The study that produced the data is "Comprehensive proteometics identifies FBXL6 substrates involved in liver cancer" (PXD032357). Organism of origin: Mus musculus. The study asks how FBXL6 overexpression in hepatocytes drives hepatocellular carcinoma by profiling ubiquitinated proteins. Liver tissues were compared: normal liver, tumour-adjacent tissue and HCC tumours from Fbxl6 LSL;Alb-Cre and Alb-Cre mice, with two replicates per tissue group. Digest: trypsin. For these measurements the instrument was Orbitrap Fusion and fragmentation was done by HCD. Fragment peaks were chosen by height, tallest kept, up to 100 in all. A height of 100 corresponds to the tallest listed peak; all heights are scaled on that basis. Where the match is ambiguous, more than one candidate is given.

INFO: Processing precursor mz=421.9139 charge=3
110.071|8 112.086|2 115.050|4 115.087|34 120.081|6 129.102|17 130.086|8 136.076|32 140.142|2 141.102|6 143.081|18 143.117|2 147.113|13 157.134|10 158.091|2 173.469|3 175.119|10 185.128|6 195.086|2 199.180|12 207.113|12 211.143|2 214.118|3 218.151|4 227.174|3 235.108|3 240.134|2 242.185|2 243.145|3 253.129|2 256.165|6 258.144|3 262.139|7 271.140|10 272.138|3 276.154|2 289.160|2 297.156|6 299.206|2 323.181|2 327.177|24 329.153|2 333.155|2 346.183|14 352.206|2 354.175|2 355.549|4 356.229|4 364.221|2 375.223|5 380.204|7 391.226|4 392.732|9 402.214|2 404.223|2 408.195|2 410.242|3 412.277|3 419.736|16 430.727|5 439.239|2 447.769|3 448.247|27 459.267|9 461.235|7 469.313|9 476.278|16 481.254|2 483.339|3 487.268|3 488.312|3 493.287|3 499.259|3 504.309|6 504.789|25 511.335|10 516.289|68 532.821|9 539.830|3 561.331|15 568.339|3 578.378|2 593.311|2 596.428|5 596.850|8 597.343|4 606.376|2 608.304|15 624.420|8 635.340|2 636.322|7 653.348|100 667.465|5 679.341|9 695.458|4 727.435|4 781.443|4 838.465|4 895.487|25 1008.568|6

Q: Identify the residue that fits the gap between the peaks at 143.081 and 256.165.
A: A difference of 113.084 is observed; it matches leucine or isoleucine (L/I), residue mass 113.084.

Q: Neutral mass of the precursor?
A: By the relation M = (m/z − 1.00728) × 3, M is 1262.720 Da.

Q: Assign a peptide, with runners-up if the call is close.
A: AALLK[+114.0429]HGLGNR (0.99)

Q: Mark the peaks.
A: 110.07 = imm H; 112.09 = imm R-NH3; 115.09 = a2; 143.08 = b2; 157.13 = internal AL-CO; 158.09 = y1-NH3; 175.12 = y1; 185.13 = internal AL; 195.09 = internal HG; 199.18 = internal LL-CO; 227.17 = internal LL; 256.17 = b3; 272.14 = y2-NH3; 289.16 = y2; 327.18 = y6²⁺; 329.15 = y3-NH3; 346.18 = y3; 352.21 = internal K[+114.0429]H-CO; 356.23 = internal LK[+114.0429]; 380.20 = internal K[+114.0429]H; 448.25 = y7²⁺; 459.27 = y4; 469.31 = internal LLK[+114.0429]; 493.29 = internal LK[+114.0429]H; 499.26 = y5-NH3; 504.79 = y8²⁺; 516.29 = y5; 561.33 = y9²⁺; 596.85 = y10²⁺; 606.38 = internal LLK[+114.0429]H; 636.32 = y6-NH3; 653.35 = y6; 895.49 = y7; 1008.57 = y8

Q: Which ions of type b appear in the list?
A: b2 and b3.